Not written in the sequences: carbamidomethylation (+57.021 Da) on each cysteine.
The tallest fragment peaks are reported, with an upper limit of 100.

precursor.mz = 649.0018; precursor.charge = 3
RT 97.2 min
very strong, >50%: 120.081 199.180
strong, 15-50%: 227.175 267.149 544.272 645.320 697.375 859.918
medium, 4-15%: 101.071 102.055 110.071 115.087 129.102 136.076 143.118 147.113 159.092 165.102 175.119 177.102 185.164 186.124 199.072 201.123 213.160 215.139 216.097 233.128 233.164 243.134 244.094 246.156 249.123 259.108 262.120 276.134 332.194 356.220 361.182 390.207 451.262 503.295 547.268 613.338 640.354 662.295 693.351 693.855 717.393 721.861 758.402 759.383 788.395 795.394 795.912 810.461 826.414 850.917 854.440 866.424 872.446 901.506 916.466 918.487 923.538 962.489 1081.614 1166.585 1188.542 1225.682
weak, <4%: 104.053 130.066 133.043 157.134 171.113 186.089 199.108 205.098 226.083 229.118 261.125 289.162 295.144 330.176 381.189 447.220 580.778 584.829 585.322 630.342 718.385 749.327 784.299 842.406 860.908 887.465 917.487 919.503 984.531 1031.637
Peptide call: IIEFGCGSGTLLGHLTNR, 99%
Calculated monoisotopic mass: 1943.9887 Da
Precursor mass error: -2.7 ppm
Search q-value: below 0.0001
Neutral mass: 1943.984 Da
Order not shown by the fragments: G9-T10
Identified fragments: y1 175.119 | y2 289.162 | y3 390.207 | y5 640.354 | y6 697.375 | y7 810.461 | y8 923.538 | y10 1081.614 | y11^2 584.829 | y12 1225.682 | y12^2 613.338 | y13^2 693.351 | y15^2 795.394 | y16^2 859.918 | y17^2 916.466 | b2 227.175 | b3 356.220 | b4 503.295 | b14^2 721.861 | y16-H2O^2 850.917 | a2 199.180 | LG-CO internal 143.118 | LG internal 171.113 | FG-CO internal 177.102 | FG internal 205.098 | TL internal 215.139 | TN internal 216.097 | IE internal 243.134 | Imm-E 102.055 | Imm-H 110.071 | Imm-F 120.081 | Imm-C(cam) 133.043 | y13^2 13C 693.855
Probable co-eluting peptide: FFNQDKGFGFITPDGGAK [z=3] - y1 147.113 | b2 295.144 | y4 332.194 | y5 447.220 | y6 544.272 | y7 645.320 | y8 758.402 | y12 1166.585 | b10 1188.542

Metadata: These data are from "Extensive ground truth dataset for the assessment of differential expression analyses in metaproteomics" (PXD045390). The protein sample was treated with trypsin for digestion. MS instrument: Orbitrap Exploris 480 | fragmentation: HCD.